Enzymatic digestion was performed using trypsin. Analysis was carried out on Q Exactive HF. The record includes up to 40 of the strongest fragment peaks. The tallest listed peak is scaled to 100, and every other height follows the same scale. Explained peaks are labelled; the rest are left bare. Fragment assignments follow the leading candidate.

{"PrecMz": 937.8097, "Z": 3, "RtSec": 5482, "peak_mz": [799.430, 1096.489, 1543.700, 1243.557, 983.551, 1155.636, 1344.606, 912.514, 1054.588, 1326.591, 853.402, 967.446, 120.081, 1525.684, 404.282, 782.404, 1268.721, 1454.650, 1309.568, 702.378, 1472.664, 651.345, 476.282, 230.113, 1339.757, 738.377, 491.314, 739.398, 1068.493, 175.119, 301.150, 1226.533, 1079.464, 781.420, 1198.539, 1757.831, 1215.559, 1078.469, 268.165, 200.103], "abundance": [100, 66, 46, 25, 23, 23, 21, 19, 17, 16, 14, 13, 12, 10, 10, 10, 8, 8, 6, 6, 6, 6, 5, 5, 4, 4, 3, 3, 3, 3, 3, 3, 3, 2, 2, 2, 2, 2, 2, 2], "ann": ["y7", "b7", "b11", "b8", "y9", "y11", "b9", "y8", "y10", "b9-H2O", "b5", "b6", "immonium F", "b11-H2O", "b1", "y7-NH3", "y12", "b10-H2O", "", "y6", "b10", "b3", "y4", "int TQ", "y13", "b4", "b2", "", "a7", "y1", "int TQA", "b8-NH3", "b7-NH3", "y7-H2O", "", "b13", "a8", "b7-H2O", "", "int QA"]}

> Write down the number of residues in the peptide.
Peptide length = 23 residues.

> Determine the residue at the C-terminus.
R (arginine).

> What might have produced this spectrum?
(+304.21)-VSC(+57.02)SDNEFTQALTAAIPPESLTR
Posterior probability: 99%

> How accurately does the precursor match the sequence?
Calculated m/z 937.8100 implies an error of -0.3 ppm.

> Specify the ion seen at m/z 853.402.
At m/z 853.402 the ion is b5, which denotes the first 5 residues (VSCSD), charge 1+.

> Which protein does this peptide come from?
MICOS complex subunit Mic60 (Immt, Q3KR86), residues 553 to 575.